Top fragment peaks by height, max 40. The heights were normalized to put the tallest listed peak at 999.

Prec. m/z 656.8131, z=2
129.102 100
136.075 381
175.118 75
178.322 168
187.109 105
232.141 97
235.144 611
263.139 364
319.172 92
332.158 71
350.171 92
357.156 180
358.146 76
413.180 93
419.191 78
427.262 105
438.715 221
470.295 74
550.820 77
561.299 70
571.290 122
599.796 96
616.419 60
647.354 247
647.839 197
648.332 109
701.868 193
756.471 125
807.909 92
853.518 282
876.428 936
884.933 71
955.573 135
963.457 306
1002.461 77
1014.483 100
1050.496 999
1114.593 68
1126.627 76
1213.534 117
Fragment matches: 136.075 immonium Y, 175.118 y1, 232.141 y2, 235.144 a2, 263.139 b2, 319.172 y3, 332.158 b3-H2O, 350.171 b3, 419.191 b4-H2O, 438.715 y8++, 561.299 y5, 648.332 y6, 876.428 y8, 963.457 y9, 1050.496 y10
Candidate: VYSSPMSELSGR, 99%
Chemical formula: C55H89N15O20S; Precursor error: -1.0 ppm; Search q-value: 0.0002; Observed mass: 1311.612 Da

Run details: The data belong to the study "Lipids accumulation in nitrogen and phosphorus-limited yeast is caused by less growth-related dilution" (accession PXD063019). Species listed for the study: Yarrowia lipolytica and Rhodotorula toruloides. Conditions of this sample: strain: IFO0880; material: cells; method: label-free data-dependent acquisition, Orbitrap Fusion Lumos. Digested with trypsin. Fragmentation was done with HCD.